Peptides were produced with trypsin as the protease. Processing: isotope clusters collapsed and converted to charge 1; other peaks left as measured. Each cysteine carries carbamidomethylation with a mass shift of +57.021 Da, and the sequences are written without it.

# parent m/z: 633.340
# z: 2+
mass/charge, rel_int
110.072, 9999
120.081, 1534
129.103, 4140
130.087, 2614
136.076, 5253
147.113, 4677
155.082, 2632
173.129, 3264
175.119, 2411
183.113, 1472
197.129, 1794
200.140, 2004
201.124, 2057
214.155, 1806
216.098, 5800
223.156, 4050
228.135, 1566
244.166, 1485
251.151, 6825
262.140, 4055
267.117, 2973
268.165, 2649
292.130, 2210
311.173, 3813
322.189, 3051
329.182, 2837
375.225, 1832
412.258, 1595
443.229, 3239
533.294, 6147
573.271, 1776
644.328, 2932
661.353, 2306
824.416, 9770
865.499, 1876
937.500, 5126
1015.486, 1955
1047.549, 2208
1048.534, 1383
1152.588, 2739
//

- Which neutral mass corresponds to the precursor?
  1264.665 Da, from (m/z − 1.00728) × 2.

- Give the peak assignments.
  147.11 y1 +K, 262.14 y2 +D, 375.23 y3 +L, 533.29 y5 +GT, 661.35 y6 +Q, 824.42 y7 +Y, 937.50 y8 +I, 1152.59 y10 +SQ, 201.12 b2 +IS, 329.18 b3 +Q, 129.10 y1-H2O, 130.09 y1-NH3, 644.33 y6-NH3, 1047.55 y9-H2O, 1048.53 y9-NH3, 183.11 b2-H2O, 311.17 b3-H2O, 173.13 a2, 216.10 internal-SQ, 292.13 internal-YQ, 136.08 immonium Y

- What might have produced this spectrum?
  1) ISQIYQGTLDK (prob. 99%)